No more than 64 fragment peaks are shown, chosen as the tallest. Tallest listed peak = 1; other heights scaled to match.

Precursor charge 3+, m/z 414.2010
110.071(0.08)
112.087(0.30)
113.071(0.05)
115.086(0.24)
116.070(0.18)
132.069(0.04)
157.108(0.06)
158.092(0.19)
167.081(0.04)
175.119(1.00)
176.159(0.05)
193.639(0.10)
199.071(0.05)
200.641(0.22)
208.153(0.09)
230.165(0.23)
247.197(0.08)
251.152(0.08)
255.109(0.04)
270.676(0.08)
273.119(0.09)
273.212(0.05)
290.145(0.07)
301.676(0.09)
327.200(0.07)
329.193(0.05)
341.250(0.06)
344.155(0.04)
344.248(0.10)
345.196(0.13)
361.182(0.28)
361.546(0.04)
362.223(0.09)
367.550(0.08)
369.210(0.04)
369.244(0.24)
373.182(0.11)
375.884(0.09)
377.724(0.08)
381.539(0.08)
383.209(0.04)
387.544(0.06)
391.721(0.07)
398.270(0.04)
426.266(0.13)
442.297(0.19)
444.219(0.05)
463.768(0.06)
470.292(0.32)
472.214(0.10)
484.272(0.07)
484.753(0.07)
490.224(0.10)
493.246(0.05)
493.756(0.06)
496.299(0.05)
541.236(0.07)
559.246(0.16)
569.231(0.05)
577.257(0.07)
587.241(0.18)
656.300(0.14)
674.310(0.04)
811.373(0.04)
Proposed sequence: (+229.16)-RT(+79.97)PSEADR
How sure: tentative
Next best: (+229.16)-RTPS(+79.97)EADR (tentative)
Fragment assignments (top candidate): 175.119 is y1+, 112.087 is R-NH3 immonium, 361.182 is y3+, 158.092 is y1-NH3+, 559.246 is y5-H2O+, 656.300 is y6-H2O+, 490.224 is y4+, 193.639 is b1++, 472.214 is y4-H2O+, 273.119 is y2-NH3+, 381.539 is precursor-H3PO4+++, 391.721 is b5-H3PO4++, 484.753 is b7-H3PO4++, 327.200 is b4-H3PO4++, 577.257 is y5+, 290.145 is y2+, 157.108 is y1-H2O+, 344.155 is y3-NH3+, 674.310 is y6+

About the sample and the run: Sample species: Homo sapiens. The sample: strain: KKU-100; material: biliary tract cancer cells; extract: IMAC phosphopeptide enrichment. Proteolysis: trypsin. The peptides were measured on Q Exactive.